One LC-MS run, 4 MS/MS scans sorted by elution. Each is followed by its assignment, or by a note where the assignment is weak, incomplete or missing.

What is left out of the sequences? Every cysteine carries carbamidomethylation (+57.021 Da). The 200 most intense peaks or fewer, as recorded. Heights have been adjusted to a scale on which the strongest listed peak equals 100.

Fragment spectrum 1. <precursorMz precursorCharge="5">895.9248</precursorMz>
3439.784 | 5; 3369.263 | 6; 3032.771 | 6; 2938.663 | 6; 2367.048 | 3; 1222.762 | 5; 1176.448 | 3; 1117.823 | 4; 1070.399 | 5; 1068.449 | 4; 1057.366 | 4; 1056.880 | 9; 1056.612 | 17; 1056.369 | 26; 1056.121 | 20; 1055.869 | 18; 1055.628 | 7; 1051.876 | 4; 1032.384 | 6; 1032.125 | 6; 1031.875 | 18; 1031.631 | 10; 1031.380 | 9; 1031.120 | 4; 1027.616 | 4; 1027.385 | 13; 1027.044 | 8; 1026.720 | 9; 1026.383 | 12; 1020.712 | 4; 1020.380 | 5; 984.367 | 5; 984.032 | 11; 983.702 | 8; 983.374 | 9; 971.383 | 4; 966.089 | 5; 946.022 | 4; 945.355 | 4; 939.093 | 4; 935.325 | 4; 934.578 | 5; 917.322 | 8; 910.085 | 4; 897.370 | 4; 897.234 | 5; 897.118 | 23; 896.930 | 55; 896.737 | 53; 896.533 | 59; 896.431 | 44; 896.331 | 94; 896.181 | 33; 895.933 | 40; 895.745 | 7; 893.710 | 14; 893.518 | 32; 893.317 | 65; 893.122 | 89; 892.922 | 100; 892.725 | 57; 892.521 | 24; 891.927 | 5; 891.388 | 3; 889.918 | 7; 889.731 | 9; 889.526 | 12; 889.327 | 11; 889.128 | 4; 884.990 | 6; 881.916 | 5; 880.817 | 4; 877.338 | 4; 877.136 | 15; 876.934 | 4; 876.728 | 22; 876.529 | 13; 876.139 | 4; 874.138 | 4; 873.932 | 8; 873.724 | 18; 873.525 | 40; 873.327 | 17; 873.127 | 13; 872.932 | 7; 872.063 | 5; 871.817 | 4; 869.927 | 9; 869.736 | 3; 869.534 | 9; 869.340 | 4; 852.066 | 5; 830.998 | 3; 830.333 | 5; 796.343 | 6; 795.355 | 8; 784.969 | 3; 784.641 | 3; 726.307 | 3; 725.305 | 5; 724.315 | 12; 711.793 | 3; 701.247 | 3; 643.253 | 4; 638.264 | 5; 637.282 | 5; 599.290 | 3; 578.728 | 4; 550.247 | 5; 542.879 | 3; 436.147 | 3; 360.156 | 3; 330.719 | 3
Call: unidentified
Precursor neutral mass: 4474.588 Da

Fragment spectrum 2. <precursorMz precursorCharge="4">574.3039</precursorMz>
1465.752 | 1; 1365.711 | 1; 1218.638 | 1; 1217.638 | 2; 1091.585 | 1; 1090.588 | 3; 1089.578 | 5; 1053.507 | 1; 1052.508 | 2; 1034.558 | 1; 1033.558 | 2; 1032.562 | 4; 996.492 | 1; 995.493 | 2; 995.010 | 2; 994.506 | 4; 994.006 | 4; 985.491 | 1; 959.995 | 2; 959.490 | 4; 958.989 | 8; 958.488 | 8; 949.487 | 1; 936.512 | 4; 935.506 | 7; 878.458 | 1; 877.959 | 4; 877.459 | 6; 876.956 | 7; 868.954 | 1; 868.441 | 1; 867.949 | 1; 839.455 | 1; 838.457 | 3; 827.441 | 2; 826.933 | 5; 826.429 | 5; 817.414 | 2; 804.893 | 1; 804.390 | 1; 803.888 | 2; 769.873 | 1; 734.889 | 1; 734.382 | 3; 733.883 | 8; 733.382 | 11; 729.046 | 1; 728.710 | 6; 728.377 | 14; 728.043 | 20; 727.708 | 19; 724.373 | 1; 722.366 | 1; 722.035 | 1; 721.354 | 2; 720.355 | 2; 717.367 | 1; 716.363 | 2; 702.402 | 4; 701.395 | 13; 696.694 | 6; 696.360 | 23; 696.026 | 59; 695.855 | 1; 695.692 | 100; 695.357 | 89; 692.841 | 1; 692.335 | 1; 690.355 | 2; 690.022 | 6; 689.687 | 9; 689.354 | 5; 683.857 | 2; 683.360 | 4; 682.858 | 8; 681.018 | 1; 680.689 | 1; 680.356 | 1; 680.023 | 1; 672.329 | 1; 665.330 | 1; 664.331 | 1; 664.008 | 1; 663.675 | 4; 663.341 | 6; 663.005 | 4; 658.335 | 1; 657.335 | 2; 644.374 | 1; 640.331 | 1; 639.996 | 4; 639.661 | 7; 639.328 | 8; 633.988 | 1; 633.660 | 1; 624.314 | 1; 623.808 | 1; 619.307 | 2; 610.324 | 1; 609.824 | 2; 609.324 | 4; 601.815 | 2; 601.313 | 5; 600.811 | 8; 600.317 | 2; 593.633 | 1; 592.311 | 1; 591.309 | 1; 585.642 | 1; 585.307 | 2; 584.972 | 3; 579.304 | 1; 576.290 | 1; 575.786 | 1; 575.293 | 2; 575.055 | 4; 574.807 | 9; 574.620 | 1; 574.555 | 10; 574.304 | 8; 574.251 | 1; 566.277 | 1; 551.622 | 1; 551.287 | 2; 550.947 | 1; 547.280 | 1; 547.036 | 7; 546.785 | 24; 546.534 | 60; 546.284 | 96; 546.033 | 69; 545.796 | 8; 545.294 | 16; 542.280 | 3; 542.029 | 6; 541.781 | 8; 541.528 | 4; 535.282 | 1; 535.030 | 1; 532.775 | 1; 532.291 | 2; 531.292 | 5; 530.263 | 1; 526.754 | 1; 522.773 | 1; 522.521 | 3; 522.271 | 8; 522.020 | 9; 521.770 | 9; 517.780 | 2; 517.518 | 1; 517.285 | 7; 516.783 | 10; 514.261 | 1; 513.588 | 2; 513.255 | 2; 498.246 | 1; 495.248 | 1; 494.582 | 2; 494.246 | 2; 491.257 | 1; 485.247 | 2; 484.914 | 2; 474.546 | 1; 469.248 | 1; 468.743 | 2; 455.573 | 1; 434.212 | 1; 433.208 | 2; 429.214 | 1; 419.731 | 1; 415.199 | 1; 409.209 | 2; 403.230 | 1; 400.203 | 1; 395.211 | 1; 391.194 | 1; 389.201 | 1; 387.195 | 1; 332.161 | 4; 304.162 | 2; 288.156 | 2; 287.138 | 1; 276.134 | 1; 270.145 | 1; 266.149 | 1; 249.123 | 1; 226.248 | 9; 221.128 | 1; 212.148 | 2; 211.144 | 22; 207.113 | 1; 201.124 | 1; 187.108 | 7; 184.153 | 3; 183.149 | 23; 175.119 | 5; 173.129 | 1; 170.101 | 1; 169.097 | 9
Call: not identified
Precursor neutral mass: 2293.186 Da

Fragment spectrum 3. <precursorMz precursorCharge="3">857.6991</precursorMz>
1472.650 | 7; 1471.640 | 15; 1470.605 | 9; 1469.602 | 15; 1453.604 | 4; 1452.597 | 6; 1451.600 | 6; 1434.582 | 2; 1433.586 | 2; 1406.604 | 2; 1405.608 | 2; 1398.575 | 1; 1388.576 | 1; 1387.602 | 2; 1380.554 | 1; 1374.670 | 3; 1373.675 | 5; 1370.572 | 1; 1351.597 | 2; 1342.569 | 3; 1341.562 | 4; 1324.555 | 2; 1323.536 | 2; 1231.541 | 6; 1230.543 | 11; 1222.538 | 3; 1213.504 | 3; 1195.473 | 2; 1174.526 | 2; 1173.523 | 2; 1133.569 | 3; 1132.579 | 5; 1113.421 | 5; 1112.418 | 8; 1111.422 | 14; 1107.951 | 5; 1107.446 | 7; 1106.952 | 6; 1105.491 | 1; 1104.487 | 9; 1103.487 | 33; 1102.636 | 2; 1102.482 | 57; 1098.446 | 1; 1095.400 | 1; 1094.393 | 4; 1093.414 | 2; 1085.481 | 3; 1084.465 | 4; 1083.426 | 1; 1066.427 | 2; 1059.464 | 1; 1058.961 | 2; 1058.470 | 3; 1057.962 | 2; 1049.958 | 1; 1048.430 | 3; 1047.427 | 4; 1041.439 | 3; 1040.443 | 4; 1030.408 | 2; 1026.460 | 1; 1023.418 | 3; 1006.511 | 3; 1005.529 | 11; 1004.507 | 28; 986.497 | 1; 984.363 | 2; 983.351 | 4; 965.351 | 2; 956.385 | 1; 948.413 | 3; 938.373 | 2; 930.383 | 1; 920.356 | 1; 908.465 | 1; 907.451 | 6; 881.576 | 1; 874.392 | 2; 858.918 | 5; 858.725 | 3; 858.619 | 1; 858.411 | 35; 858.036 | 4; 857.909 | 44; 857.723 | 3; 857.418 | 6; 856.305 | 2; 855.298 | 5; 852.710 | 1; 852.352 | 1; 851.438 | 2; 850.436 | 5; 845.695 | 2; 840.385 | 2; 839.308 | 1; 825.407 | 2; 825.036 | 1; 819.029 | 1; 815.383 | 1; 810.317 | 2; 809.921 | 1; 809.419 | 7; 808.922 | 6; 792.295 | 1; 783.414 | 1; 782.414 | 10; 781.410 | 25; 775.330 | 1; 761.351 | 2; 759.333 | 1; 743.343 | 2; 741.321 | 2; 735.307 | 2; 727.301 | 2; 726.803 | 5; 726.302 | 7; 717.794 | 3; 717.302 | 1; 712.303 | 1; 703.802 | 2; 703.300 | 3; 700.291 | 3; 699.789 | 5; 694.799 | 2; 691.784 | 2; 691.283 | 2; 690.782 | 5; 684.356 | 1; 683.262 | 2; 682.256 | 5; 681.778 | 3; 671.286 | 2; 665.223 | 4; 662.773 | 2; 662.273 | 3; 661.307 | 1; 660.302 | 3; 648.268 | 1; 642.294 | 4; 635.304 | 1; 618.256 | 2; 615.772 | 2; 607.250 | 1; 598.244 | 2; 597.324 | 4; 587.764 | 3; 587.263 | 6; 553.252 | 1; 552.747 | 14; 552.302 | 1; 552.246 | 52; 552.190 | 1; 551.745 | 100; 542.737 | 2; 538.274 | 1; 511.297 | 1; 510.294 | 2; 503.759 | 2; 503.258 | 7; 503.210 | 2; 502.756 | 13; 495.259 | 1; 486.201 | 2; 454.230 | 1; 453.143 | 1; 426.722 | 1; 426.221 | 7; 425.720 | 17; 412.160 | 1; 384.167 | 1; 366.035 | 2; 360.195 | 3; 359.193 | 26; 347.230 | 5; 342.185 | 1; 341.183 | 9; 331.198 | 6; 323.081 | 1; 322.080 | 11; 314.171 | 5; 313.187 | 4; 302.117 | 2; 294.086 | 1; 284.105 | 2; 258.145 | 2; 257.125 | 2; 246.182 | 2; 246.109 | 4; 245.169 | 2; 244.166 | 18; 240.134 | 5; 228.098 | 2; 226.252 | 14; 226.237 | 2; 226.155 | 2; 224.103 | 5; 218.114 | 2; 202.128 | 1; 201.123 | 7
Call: unassigned
Precursor neutral mass: 2570.075 Da

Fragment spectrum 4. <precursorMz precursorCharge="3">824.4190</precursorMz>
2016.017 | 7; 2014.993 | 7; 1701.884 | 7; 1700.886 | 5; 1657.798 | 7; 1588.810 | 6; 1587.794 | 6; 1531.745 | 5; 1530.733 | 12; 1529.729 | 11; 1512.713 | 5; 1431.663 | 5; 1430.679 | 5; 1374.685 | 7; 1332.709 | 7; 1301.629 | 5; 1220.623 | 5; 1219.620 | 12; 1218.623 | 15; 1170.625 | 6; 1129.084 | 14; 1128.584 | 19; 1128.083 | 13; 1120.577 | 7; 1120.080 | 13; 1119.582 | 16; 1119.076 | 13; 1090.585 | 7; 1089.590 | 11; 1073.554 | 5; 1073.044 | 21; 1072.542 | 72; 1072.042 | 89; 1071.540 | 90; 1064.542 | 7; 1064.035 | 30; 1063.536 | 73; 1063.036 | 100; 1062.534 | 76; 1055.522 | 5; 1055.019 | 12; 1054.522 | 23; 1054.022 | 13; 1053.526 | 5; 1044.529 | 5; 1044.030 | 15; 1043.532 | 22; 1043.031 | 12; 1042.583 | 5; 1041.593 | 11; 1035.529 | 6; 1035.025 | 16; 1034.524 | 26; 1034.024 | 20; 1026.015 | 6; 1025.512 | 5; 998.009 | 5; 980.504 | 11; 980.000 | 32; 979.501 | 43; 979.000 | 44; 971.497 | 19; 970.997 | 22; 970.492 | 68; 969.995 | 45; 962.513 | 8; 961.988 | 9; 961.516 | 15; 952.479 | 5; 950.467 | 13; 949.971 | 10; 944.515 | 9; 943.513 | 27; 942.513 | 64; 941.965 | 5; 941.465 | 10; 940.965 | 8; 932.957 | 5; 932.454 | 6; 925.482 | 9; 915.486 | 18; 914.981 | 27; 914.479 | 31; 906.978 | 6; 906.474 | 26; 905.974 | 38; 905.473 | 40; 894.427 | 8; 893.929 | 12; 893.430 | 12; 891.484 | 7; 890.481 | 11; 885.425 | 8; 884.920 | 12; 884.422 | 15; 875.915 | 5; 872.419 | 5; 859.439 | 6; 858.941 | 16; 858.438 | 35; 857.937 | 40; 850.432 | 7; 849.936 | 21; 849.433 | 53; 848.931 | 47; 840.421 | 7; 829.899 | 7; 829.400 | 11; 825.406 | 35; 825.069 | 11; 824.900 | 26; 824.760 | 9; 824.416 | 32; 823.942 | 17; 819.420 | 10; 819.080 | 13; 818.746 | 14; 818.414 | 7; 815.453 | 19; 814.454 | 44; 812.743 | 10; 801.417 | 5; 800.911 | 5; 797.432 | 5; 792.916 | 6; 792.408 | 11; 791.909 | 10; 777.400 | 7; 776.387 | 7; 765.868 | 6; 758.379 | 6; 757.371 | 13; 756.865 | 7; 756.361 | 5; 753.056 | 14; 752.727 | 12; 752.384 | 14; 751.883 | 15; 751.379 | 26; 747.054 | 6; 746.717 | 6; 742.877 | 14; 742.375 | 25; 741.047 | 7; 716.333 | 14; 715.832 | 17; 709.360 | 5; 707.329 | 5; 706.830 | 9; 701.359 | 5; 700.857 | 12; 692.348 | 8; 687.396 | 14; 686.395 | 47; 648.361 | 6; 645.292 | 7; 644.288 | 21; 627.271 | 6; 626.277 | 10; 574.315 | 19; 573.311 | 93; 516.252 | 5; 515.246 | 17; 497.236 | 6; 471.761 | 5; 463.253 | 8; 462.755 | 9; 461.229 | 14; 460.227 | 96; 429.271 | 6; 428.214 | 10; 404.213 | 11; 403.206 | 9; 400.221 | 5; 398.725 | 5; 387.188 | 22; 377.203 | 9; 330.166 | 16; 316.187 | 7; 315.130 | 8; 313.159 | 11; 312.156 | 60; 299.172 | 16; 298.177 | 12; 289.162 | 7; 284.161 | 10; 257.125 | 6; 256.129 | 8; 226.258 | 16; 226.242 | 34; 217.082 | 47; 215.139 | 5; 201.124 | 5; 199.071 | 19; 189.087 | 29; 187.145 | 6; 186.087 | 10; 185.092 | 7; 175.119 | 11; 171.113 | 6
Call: no confident match
Precursor neutral mass: 2470.235 Da

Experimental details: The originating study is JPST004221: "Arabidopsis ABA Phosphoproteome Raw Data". Sample organism: Arabidopsis thaliana. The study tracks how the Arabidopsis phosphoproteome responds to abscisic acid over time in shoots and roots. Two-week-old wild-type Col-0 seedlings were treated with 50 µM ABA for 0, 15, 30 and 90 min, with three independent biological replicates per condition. Sample conditions: strain: Col-0; genotype: wild type; material: shoot; treatment: abscisic acid (ABA); dose: 50 µM; time: 90 min; extract: phosphopeptide enrichment (HAMMOC). Digestion of the proteins employed trypsin. Spectra were recorded on Q Exactive using HCD fragmentation.